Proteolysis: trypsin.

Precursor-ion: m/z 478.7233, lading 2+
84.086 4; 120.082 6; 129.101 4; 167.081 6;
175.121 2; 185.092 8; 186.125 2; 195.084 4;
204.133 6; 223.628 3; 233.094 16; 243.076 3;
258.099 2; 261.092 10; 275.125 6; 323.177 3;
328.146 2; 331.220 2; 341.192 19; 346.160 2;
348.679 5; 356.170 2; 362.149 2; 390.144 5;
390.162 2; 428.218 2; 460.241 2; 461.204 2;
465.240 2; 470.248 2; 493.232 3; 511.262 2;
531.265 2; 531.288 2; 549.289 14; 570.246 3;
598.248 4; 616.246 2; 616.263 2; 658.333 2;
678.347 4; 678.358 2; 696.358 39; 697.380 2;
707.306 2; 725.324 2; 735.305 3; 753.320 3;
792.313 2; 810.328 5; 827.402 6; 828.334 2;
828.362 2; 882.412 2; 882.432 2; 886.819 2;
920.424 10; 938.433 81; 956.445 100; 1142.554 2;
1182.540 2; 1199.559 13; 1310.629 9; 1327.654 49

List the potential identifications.
1. EMFAHHGK (confidence 99%)

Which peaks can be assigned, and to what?
* 956.45 = parent
* 696.36 = y6
* 341.19 = y3
* 233.09 = a2
* 549.29 = y5
* 261.09 = b2
* 827.40 = y7
* 120.08 = Imm-F
* 204.13 = y2
* 810.33 = b7
* 348.68 = y6²⁺
* 390.14 = b3-H2O
* 598.25 = b5-H2O
* 129.10 = y1-H2O
* 493.23 = internal FAHH
* 735.31 = b6-H2O
* 753.32 = b6
* 243.08 = b2-H2O
* 356.17 = internal FAH
* 616.25 = b5
* 792.31 = b7-H2O
* 186.13 = y2-H2O
* 460.24 = y4-H2O
* 346.16 = internal AHH

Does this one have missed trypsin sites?
Zero.